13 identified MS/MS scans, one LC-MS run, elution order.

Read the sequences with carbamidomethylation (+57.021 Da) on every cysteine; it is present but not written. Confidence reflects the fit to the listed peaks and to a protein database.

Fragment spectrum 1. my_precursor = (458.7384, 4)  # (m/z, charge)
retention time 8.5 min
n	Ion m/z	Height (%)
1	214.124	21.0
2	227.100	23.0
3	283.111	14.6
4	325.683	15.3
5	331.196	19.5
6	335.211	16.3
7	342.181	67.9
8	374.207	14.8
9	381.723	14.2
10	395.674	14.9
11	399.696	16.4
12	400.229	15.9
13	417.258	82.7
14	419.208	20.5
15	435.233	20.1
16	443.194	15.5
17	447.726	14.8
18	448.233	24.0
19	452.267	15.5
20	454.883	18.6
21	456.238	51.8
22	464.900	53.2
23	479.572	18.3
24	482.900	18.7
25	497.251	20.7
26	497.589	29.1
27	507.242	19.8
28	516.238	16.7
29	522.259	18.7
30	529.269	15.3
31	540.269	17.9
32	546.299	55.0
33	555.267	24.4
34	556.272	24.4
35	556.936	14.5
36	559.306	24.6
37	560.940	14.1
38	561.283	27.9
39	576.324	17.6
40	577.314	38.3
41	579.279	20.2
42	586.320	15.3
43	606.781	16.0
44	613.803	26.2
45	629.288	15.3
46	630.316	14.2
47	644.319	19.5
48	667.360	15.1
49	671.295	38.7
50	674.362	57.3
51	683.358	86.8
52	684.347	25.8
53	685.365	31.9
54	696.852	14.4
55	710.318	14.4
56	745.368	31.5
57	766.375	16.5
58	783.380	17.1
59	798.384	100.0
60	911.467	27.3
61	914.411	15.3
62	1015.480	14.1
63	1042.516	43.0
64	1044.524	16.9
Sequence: DVKPHNVMIDHENRK
Conf.: near certain
Calculated mass: 1830.9159 Da
Assignments:
  342.181 y5^2
  399.696 y6^2
  400.229 y3-17
  417.258 y3
  419.208 y10^3
  447.726 y7-17^2
  448.233 PHNV internal
  456.238 y7^2
  464.900 y11^3
  497.251 y12^3
  497.589 y12^3 M+1
  529.269 y4-17
  546.299 y4
  559.306 b5-18
  577.314 b5
  683.358 y5
  696.852 y11^2
  745.368 y12^2
  798.384 y6
  911.467 y7
  1042.516 y8

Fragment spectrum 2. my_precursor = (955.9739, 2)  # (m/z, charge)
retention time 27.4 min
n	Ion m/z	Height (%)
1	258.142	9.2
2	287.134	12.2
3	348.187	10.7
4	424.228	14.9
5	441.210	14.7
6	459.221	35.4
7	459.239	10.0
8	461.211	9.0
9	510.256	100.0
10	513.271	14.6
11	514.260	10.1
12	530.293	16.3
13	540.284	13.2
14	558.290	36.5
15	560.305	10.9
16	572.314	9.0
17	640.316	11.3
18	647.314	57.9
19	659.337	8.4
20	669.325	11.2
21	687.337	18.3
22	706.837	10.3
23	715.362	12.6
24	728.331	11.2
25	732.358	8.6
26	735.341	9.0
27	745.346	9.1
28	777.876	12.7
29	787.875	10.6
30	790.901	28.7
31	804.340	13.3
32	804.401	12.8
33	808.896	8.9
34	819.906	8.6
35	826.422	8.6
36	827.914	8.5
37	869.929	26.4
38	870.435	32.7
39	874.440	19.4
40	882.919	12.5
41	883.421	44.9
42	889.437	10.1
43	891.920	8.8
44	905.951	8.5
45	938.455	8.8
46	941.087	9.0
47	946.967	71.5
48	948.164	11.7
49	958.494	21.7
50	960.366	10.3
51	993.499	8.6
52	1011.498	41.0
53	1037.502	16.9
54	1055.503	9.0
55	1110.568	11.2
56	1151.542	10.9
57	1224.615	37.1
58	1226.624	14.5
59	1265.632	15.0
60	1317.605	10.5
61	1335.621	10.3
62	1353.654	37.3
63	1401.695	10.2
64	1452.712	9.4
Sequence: TASAQVEGGVHNLHSFEK
Conf.: near certain
Calculated mass: 1909.9282 Da
Assignments:
  258.142 y2-18
  287.134 SAQ internal
  441.210 b5-18
  459.221 b5
  510.256 y4
  530.293 a6
  540.284 b6-18
  558.290 b6
  647.314 y5
  659.337 a7
  669.325 b7-18
  687.337 b7
  790.901 y14^2
  826.422 y15^2
  869.929 y16^2
  870.435 y16^2 M+1
  874.440 y7
  882.919 b17^2
  883.421 b10-17
  946.967 p-18^2
  993.499 y8-18
  1011.498 y8
  1037.502 b11
  1110.568 y9
  1151.542 b12
  1224.615 y11
  1353.654 y12
  1401.695 b14
  1452.712 y13

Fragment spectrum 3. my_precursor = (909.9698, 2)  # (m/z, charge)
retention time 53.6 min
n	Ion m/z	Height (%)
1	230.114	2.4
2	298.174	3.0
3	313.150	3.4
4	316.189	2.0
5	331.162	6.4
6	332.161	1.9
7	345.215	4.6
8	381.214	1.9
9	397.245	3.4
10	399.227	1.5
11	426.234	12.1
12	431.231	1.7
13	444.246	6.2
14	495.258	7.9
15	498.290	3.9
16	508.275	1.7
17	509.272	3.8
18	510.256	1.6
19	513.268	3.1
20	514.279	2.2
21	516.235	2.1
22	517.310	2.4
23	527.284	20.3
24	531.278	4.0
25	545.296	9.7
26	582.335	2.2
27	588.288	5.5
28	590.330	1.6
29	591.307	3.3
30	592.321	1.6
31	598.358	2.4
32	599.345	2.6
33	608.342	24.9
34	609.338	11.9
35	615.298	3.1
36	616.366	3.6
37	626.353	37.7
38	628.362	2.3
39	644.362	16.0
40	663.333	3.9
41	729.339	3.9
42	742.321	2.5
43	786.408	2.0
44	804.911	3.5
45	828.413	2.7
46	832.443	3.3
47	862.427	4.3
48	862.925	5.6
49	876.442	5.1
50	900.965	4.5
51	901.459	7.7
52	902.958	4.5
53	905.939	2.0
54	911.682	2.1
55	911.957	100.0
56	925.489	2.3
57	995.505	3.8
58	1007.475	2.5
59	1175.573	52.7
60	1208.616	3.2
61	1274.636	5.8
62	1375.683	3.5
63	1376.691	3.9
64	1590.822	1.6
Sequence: TQTLTVPAMNVNDSVTK
Conf.: near certain
Calculated mass: 1817.9193 Da
Assignments:
  230.114 b2
  298.174 TVP internal
  313.150 b3-18
  316.189 TLT internal
  331.162 b3
  426.234 b4-18
  444.246 b4
  527.284 b5-18
  531.278 y5-18
  545.296 b5
  588.288 y11^2
  616.366 a6
  626.353 b6-18
  644.362 b6
  663.333 y6
  786.408 y15-18^2
  876.442 y8
  900.965 p-18^2
  901.459 p-17^2
  925.489 b9-18
  1007.475 y9
  1175.573 y11
  1274.636 y12
  1375.683 y13
  1376.691 y13 M+1

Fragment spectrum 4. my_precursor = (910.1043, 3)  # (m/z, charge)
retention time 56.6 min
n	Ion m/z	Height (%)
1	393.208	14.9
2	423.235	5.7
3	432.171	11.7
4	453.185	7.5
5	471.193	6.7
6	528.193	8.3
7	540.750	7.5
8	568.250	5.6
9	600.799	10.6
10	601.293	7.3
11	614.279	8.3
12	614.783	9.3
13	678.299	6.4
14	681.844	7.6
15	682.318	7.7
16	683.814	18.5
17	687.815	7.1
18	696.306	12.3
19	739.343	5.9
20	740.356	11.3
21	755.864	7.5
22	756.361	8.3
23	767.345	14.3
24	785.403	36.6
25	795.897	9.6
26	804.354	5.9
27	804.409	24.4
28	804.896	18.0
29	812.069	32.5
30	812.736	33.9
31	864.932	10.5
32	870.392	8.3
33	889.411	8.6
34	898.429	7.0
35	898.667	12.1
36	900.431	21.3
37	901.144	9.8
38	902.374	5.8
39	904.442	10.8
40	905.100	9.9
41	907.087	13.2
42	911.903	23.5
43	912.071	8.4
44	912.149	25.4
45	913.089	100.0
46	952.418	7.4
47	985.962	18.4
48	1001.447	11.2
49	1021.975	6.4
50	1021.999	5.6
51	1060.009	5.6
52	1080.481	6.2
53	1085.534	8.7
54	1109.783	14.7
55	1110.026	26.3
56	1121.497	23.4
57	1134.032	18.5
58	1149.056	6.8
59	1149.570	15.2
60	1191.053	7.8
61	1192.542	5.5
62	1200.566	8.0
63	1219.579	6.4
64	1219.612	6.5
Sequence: YMHENNIVHLDLKPENIMCETK
Conf.: very likely
Calculated mass: 2727.2819 Da
Assignments:
  432.171 b3
  681.844 y11^2
  683.814 b11^2
  739.343 y12^2
  740.356 b12^2
  795.897 y13^2
  804.409 b13^2
  812.069 y20^3
  902.374 b7
  904.442 p-17^3
  1001.447 b8
  1021.999 b17-18^2
  1121.497 y9
  1149.056 y19^2

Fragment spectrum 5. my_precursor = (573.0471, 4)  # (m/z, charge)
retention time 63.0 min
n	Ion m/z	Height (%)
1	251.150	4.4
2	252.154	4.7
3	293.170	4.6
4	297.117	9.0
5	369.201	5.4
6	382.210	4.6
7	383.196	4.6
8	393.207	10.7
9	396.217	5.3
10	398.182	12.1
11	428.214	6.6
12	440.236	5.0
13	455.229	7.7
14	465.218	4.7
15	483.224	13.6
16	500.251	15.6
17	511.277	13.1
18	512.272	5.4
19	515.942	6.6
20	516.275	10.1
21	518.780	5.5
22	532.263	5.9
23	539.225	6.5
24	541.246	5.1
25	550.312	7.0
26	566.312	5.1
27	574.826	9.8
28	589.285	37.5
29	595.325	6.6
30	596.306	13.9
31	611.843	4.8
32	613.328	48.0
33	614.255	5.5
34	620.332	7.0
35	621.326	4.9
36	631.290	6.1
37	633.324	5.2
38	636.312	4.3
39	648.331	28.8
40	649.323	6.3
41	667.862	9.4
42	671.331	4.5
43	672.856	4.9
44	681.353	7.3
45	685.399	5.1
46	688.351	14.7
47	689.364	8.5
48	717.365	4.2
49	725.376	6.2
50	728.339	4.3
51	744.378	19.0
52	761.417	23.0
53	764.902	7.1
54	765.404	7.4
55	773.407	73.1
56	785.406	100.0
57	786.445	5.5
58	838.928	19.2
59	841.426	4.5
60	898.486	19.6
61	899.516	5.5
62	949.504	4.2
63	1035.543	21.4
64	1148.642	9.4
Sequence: GKENALMPNWLHLPVGYHGR
Conf.: near certain
Calculated mass: 2288.1637 Da
Assignments:
  251.150 LH internal
  369.201 y3
  393.207 y7^2
  398.182 PNW internal
  428.214 ENAL internal
  483.224 b5-17
  500.251 b5
  515.942 y13^3
  516.275 y13^3 M+1
  532.263 y4
  550.312 WLHL internal
  566.312 y10-17^2
  574.826 y10^2
  589.285 y5
  595.325 b6-18
  596.306 b6-17
  613.328 b6
  648.331 PNWLH internal
  667.862 y11^2
  671.331 y6-17
  688.351 y6
  744.378 b7
  764.902 y13-17^2
  765.404 y13-17^2 M+1
  773.407 y13^2
  785.406 y7
  838.928 y14^2
  841.426 b8
  898.486 y8
  1035.543 y9
  1148.642 y10

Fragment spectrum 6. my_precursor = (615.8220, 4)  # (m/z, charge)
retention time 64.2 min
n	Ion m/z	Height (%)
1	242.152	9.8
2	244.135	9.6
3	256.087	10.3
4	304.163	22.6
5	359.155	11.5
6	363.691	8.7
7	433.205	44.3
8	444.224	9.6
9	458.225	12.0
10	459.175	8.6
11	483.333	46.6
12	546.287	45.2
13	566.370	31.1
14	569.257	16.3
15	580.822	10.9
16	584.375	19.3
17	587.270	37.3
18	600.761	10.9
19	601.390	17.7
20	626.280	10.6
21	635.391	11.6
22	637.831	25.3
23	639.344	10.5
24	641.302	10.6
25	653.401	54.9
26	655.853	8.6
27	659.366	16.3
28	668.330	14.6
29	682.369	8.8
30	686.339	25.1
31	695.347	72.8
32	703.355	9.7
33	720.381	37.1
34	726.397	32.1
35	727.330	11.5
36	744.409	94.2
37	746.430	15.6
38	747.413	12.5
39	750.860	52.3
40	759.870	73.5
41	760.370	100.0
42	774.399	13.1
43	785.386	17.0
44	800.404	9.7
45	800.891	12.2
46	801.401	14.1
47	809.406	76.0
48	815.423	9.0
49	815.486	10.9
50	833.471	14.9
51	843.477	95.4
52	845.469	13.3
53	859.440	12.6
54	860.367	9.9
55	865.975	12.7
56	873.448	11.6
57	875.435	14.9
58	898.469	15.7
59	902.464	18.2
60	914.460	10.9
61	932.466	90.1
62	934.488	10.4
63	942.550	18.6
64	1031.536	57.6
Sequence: KLQITCVVEDDKVGTDLLEER
Conf.: near certain
Calculated mass: 2459.2578 Da
Assignments:
  242.152 LQ internal
  304.163 y2
  359.155 DDK internal
  433.205 y3
  458.225 y8-17^2
  459.175 VEDD internal
  483.333 b4
  546.287 y4
  566.370 b5-18
  584.375 b5
  637.831 y11^2
  659.366 y5
  686.339 y12-18^2
  695.347 y12^2
  726.397 b6-18
  744.409 b6
  750.860 y13-18^2
  759.870 y13^2
  760.370 y13^2 M+1
  774.399 y6
  800.404 y14-18^2
  800.891 y14-17^2
  809.406 y14^2
  815.486 a7
  843.477 b7
  875.435 y7
  914.460 y8-18
  932.466 y8
  942.550 b8
  1031.536 y9

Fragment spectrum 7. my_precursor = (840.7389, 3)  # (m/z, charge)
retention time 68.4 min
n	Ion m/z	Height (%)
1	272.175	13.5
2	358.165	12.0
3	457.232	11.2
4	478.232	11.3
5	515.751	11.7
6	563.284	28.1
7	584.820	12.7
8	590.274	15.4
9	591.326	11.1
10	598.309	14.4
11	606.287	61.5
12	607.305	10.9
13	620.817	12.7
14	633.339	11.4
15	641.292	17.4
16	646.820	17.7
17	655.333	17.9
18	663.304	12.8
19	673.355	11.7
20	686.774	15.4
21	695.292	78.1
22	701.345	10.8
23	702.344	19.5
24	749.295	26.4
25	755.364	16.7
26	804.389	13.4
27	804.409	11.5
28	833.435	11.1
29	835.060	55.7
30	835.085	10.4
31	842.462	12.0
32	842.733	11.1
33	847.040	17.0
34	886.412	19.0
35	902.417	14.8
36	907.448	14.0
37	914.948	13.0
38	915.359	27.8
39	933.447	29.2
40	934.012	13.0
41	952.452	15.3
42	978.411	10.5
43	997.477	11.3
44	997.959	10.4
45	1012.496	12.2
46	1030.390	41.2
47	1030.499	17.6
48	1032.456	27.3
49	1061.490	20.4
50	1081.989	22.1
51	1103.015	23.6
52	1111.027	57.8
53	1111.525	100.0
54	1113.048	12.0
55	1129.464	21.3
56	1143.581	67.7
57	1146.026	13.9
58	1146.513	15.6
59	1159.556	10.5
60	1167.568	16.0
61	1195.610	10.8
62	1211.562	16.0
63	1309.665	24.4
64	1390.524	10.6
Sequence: WIVEDRPDAINPNNWHWTEK
Conf.: very likely
Calculated mass: 2519.1982 Da
Assignments:
  272.175 a2
  457.232 IVED internal
  563.284 y4
  598.309 b10^2
  606.287 y9^2
  646.820 b11-17^2
  655.333 b11^2
  663.304 y10^2
  755.364 y12^2
  835.060 p-17^3
  886.412 y6
  902.417 b15-17^2
  1061.490 y17^2
  1111.027 y18^2
  1111.525 y18^2 M+1
  1167.568 y19^2
  1195.610 b10
  1211.562 y9
  1309.665 b11

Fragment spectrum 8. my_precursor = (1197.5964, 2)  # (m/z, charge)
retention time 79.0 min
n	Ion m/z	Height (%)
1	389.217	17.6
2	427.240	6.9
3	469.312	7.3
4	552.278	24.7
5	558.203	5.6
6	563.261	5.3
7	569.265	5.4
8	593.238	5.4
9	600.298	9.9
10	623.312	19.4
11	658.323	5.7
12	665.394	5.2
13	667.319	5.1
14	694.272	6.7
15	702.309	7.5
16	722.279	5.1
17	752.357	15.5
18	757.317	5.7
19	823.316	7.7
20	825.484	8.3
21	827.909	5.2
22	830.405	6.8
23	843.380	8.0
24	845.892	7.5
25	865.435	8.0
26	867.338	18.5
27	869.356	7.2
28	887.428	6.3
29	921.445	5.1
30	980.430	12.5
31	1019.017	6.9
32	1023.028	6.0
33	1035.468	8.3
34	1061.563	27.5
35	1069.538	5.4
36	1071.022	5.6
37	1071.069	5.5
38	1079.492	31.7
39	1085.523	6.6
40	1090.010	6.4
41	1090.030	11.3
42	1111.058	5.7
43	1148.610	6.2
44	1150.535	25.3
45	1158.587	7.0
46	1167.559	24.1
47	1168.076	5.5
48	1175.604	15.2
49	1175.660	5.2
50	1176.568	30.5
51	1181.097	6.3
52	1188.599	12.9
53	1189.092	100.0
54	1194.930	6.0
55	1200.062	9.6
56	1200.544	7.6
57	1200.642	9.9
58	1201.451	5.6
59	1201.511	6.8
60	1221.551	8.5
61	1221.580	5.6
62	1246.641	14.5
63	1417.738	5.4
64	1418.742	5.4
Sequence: TM[Oxidation]TLEDQIISANPVLEAYGNAK
Conf.: very likely
Calculated mass: 2393.1784 Da
Assignments:
  389.217 y4
  552.278 y5
  623.312 y6
  752.357 y7
  865.435 y8
  1023.028 y19^2
  1061.563 y10
  1158.587 y11-17
  1175.604 y11
  1188.599 p-18^2
  1189.092 p-17^2
  1246.641 y12

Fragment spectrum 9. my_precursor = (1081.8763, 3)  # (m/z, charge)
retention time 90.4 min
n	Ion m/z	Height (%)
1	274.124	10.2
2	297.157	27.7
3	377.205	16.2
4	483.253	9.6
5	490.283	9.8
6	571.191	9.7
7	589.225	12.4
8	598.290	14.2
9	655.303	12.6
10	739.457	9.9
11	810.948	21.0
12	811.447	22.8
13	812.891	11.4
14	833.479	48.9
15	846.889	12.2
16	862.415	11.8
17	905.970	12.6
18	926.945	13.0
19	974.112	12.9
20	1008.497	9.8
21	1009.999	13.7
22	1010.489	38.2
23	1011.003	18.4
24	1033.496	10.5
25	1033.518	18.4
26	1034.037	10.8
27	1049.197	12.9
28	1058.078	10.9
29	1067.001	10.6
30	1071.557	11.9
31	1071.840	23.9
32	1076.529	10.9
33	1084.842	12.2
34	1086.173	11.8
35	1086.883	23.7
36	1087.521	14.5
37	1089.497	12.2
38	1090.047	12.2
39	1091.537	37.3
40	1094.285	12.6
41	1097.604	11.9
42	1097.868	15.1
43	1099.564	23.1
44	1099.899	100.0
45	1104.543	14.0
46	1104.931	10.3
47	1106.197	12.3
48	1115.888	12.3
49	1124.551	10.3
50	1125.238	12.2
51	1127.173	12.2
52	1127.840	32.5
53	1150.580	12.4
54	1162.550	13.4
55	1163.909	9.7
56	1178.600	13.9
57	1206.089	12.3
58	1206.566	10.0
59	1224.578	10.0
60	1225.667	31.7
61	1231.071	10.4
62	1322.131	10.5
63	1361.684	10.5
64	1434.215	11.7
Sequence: TVVIYGHLDVQPAQVSDGWDTEPFVLTEK
Conf.: very likely
Calculated mass: 3242.6136 Da
Assignments:
  377.205 y3
  490.283 y4
  810.948 b15^2
  811.447 b15^2 M+1
  833.479 y7
  1009.999 y18^2
  1033.518 b19^2
  1097.604 b10
  1178.600 y10
  1206.089 b22^2
  1225.667 b11
  1434.215 b26^2

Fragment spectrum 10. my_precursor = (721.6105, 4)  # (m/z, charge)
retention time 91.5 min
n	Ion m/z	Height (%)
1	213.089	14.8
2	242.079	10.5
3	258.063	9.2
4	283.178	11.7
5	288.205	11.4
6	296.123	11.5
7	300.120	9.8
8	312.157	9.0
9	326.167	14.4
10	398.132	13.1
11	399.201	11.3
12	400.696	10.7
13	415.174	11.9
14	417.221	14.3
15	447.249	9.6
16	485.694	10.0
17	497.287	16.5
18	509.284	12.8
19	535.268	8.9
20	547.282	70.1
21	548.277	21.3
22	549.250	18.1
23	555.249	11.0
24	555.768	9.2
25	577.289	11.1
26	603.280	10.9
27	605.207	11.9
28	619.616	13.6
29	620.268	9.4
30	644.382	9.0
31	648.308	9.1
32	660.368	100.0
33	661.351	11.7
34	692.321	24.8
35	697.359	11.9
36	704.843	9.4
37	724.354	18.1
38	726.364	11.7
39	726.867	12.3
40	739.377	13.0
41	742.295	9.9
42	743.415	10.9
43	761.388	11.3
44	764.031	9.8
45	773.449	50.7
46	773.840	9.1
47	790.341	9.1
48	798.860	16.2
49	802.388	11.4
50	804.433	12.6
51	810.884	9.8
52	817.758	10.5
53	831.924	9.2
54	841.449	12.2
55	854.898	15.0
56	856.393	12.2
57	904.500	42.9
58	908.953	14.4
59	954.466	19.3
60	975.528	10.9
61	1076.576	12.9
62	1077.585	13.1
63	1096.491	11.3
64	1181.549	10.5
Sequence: NDANPQTHAFVTSPDLVTAMILSGDLR
Conf.: very likely
Calculated mass: 2882.4233 Da
Assignments:
  288.205 y2
  300.120 SPD internal
  398.132 b4-17
  547.282 y5
  660.368 y6
  692.321 b13^2
  773.449 y7
  854.898 b16^2
  904.500 y8
  975.528 y9
  1076.576 y10
  1077.585 y10 M+1
  1096.491 b10

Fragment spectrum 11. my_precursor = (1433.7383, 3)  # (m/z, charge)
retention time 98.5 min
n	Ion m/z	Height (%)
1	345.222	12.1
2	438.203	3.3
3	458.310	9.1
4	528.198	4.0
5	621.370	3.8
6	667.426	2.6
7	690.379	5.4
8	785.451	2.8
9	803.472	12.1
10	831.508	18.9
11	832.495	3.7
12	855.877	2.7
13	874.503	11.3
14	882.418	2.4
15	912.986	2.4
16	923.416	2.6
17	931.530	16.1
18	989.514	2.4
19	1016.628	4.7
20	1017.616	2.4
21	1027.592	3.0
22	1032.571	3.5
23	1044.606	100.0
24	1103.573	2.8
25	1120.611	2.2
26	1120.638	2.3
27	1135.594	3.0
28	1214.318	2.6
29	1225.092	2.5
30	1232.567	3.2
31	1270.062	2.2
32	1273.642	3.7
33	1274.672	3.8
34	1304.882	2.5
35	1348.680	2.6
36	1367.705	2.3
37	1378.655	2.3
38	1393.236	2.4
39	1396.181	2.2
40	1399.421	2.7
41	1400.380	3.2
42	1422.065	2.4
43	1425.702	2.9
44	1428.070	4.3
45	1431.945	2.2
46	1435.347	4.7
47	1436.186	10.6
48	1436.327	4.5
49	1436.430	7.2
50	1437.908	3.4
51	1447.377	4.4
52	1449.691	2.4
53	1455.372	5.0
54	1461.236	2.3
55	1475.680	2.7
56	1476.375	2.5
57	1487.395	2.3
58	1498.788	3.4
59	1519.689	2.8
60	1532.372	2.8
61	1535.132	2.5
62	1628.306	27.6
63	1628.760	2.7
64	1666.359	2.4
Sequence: LQLYTAIAGIPPQDCLPIMLDVGTNNEEISSNPLYIGLR
Conf.: very likely
Calculated mass: 4298.1967 Da
Assignments:
  345.222 y3
  458.310 y4
  621.370 y5
  690.379 b6
  785.451 b7-18
  803.472 b7
  831.508 y7
  874.503 b8
  931.530 b9
  1027.592 b10-17
  1032.571 y9
  1044.606 b10
  1428.070 p-17^3
  1628.306 y29^2

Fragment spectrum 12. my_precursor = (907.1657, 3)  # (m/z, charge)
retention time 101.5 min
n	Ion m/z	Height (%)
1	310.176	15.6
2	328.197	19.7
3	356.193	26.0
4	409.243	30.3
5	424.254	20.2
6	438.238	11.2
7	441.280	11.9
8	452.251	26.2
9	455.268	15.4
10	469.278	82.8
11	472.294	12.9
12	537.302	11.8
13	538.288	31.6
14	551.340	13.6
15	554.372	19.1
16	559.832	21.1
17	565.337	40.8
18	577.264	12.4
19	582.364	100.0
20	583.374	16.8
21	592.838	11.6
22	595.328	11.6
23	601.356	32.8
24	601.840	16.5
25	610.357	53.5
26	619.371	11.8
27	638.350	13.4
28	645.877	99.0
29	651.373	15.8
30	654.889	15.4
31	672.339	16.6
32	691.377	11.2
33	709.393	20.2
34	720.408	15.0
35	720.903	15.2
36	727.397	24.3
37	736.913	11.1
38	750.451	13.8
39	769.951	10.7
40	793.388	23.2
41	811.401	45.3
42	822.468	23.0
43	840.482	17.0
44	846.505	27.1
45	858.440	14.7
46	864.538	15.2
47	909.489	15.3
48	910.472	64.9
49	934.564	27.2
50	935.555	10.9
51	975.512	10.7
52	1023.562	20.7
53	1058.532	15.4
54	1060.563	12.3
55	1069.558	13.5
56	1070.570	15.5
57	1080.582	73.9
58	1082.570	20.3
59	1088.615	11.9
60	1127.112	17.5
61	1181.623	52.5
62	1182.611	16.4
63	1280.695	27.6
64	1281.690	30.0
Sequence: IAGNIIPAIATTTAMVTGLVCLEVYK
Conf.: near certain
Calculated mass: 2718.4700 Da
Assignments:
  310.176 y2
  328.197 a4
  356.193 b4
  409.243 y3
  441.280 a5
  452.251 b5-17
  469.278 b5
  538.288 y4
  565.337 b6-17
  582.364 b6
  651.373 y5
  750.451 b8
  793.388 y6-18
  811.401 y6
  846.505 b9-17
  910.472 y7
  934.564 b10
  1023.562 y8
  1060.563 y20-18^2
  1069.558 y20^2
  1080.582 y9
  1181.623 y10
  1280.695 y11
  1281.690 y11 M+1

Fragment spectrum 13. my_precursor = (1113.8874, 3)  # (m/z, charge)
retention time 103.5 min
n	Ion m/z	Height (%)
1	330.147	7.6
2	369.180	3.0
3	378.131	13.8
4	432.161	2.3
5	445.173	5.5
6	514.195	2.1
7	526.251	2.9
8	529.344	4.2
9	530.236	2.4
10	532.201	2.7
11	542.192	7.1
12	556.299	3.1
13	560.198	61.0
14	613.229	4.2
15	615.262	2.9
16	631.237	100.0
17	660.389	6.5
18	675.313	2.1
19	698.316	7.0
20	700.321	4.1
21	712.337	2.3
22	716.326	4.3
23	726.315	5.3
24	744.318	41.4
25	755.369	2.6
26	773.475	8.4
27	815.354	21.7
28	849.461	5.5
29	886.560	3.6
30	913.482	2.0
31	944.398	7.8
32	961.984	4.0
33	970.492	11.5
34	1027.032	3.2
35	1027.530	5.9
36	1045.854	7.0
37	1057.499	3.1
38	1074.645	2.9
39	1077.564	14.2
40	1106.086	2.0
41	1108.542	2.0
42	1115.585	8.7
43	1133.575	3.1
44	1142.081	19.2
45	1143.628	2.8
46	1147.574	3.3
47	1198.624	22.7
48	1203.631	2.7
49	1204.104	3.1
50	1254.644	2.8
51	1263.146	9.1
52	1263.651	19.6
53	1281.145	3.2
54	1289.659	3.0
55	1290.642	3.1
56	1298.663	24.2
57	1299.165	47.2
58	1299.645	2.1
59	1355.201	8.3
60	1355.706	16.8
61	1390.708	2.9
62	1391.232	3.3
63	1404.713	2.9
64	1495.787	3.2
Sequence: [Gln->pyro-Glu]-QAFDDAIAELETLNEDTYKDSTLIMQLLR
Conf.: near certain
Calculated mass: 3338.6228 Da
Assignments:
  330.147 b3
  378.131 FDD internal
  445.173 b4
  529.344 y4
  532.201 a5
  542.192 b5-18
  560.198 b5
  613.229 b6-18
  631.237 b6
  660.389 y5
  716.326 a7
  726.315 b7-18
  744.318 b7
  773.475 y6
  815.354 b8
  886.560 y7
  913.482 y15^2
  944.398 b9
  961.984 y16-17^2
  970.492 y16^2
  1027.032 y17^2
  1027.530 y17^2 M+1
  1057.499 b10
  1074.645 y9
  1077.564 y18^2
  1133.575 y19-17^2
  1142.081 y19^2
  1198.624 y20^2
  1254.644 y21-17^2
  1263.146 y21^2
  1263.651 y21^2 M+1
  1289.659 y22-18^2
  1298.663 y22^2
  1299.165 y22^2 M+1
  1355.201 y23^2
  1355.706 y23^2 M+1
  1390.708 y24^2

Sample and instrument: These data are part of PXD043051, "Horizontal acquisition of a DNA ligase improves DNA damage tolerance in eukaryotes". Organism: Adineta vaga. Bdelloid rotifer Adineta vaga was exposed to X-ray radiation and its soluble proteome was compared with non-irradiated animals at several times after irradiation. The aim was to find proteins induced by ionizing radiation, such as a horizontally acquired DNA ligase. The sample: material: whole animal soluble protein extract. enzyme=trypsin. For these measurements the instrument was timsTOF Pro.